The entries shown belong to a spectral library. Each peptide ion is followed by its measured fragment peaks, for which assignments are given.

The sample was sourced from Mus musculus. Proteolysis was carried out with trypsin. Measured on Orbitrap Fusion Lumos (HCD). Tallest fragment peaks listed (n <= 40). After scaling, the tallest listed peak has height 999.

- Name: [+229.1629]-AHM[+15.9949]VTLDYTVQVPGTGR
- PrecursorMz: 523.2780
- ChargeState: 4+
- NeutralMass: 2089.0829
mz	norm. int.	ion
136.076	161	Imm-Y
175.119	68	y1
178.204	83
200.139	45	VQ-CO internal
228.134	59	VQ internal
244.135	163	y5²⁺
293.155	179	b3²⁺
328.691	69
342.689	135	b4²⁺
352.208	52
362.135	49
376.276	125
384.207	270	b5-H2O²⁺
390.210	196	y4
393.213	198	b5²⁺
427.230	45
438.266	158	b2
440.750	56	b6-H2O²⁺
449.755	44	b6²⁺
470.236	77	y5-NH3
475.269	141
475.344	44
487.262	999	y5
507.268	565	b7²⁺
521.303	53	b3-CH4SO
574.802	58
575.303	60
585.302	77	b3
586.331	107	y6
588.800	43	b8²⁺
598.821	69
630.318	145	b9-H2O²⁺
630.819	274
684.370	85	b4
697.362	43	y7-NH3
714.389	145	y7
785.417	69	b5
898.501	42	b6
949.530	62	b7-CH4SO
1013.527	116	b7
$$$$
Estimated confidence: very strong

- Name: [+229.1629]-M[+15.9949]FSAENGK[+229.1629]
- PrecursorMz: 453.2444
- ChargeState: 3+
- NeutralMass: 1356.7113
mz	norm. int.	ion
120.081	506	Imm-F
136.076	122
157.126	228
178.200	130
213.157	146
227.154	120
230.170	995	cleaved tag
248.181	225
288.247	129
297.152	126
313.208	157
313.244	146
316.242	422
376.276	999	y1
377.206	475	b1
425.306	154
433.297	543	y2
460.276	136	b2-CH4SO
486.324	113
505.319	281
519.313	118
524.274	195	b2
529.298	108
530.314	224	y3-NH3
539.339	419
547.308	333	b3-CH4SO
547.340	352	y3
576.355	369
590.350	146
593.295	146	b3-H2O
601.351	475
611.306	289	b3
618.345	183	b4-CH4SO
659.356	129	y4-NH3
672.388	125
682.343	162	b4
686.407	155
691.382	283
747.387	112	b5-CH4SO
792.430	163
$$$$
Estimated confidence: very strong

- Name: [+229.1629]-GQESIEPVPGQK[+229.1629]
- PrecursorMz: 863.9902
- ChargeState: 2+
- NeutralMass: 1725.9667
mz	norm. int.	ion
136.075	54
152.056	106
174.160	111
178.202	496
230.170	408	cleaved tag
242.186	64
287.191	71	b1
376.275	249	y1
415.250	66	b2
488.355	49
501.280	53
504.333	49	y2
516.297	74	a3
544.292	212	b3
561.352	55	y3
603.328	76	a4
631.323	309	b4
658.364	56
658.407	999	y4
716.410	86	a5
744.406	211	b5
757.476	68	y5
845.452	91	a6
854.528	193	y6
855.532	216
873.449	421	b6
909.524	50
965.557	51	y7-H2O
970.501	160	b7
971.505	180	b7 M+1
983.571	98	y7
1041.575	81	a8
1042.575	184
1069.570	188	b8
1070.571	258
1184.688	76
1352.707	51
1570.841	105
1572.851	78
1573.849	123
$$$$
Estimated confidence: very strong

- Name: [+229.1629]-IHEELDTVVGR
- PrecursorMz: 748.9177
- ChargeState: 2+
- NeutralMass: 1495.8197
mz	norm. int.	ion
175.119	179	y1
178.200	70
215.114	70	y2-NH3
230.170	837	cleaved tag
232.140	83	y2
267.109	95	HE internal
314.183	98	y3-NH3
315.260	366	a1
343.254	456	b1
369.703	132
426.245	64	b5²⁺
452.319	70	a2
480.314	190	b2
483.759	318	b6²⁺
487.299	66
525.277	352	b7-H2O²⁺
531.325	999	y5
534.283	182	b7²⁺
577.794	150	y10²⁺
609.356	172	b3
624.263	115
646.352	85	y6
738.399	257	b4
739.913	83	precursor-H2O²⁺
759.436	234	y7
851.483	112	b5
888.479	352	y8
966.509	459	b6
999.511	79	y9-H2O
1017.521	439	y9
1049.546	143	b7-H2O
1067.557	170	b7
1154.580	894	y10
1166.625	71	b8
1267.664	158
1321.678	115
1324.688	114
1338.702	198
1339.699	473
1342.709	488
$$$$
Estimated confidence: very strong